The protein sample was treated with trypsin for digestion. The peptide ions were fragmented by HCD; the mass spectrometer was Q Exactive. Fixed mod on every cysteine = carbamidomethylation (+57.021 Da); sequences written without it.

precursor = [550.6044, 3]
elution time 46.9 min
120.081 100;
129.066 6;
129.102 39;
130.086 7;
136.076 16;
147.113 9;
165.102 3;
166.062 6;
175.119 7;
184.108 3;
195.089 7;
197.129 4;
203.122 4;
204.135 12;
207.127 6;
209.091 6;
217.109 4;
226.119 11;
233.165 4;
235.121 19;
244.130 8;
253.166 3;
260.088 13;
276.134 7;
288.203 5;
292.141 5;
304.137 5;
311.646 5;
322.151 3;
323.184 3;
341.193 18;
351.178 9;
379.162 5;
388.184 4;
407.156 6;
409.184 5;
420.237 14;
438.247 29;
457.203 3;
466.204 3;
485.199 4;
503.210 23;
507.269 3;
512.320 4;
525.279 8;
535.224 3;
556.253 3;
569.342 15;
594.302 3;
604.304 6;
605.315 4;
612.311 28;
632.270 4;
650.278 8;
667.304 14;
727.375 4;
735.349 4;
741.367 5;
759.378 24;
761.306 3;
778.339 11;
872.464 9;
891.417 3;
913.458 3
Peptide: DKSGDFQLFSSPHGK
ID confidence: high
Next best: none
PTMs: none
Formula: C73H108N20O24
Calculated monoisotopic mass: 1648.7845 Da
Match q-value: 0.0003
Residues the ladder does not order: D1-K2, S3-G4
Annotation: 120.081 (imm. F), 129.102 (y1-H2O), 438.247 (y4), 612.311 (y6), 759.378 (y7), 503.210 (b5), 235.121 (internal-PH), 341.193 (y3), 420.237 (y4-H2O), 260.088 (internal-SGD), 204.135 (y2), 778.339 (b7), 226.119 (b2-H2O), 872.464 (y8), 147.113 (y1), 650.278 (b6), 244.130 (b2), 525.279 (y5), 276.134 (internal-FQ), 195.089 (internal-HG), 130.086 (y1-NH3), 407.156 (internal-SGDF), 409.184 (internal-SSPH), 741.367 (y7-H2O), 292.141 (internal-PHG), 632.270 (b6-H2O), 485.199 (b5-H2O), 388.184 (b4), 761.306 (b7-NH3), 507.269 (y5-H2O), 891.417 (b8), 323.184 (y3-H2O), 594.302 (y6-H2O), 322.151 (internal-SPH)